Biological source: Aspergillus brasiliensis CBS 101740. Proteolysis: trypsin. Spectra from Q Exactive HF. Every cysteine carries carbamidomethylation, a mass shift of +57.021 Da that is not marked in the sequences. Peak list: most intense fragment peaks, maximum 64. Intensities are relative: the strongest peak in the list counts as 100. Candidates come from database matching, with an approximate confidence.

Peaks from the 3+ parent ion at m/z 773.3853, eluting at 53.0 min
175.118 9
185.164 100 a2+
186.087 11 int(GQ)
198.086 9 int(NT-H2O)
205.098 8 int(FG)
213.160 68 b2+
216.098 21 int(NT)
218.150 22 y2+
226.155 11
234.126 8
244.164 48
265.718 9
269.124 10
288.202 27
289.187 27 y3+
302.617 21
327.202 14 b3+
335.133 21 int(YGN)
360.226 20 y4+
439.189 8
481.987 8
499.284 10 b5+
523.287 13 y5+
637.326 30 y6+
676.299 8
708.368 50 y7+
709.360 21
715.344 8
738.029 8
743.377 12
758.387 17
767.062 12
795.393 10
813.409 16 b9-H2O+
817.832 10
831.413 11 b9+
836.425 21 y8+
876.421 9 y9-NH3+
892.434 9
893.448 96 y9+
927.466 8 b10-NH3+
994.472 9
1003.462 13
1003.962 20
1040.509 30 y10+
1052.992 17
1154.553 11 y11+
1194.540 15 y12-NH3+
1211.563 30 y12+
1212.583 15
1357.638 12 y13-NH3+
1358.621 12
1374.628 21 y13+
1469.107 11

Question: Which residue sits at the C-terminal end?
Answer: Lysine, K.

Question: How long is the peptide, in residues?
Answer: Number of residues: 23.

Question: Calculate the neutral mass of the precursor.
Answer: Evaluating 3 × (m/z − 1.00728) gives 2317.134 Da.

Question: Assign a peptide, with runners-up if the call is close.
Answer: IVNTASTSGIYGNFGQANYAAAK
Certainty: 0.99

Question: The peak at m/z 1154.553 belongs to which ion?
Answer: The peak at m/z 1154.553 is assigned to y11+, which represents the last 11 residues (NFGQANYAAAK), charge 1+.

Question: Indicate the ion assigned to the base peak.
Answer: The ion a2+ accounts for m/z 185.164: the first 2 residues (IV), charge 1+, minus CO.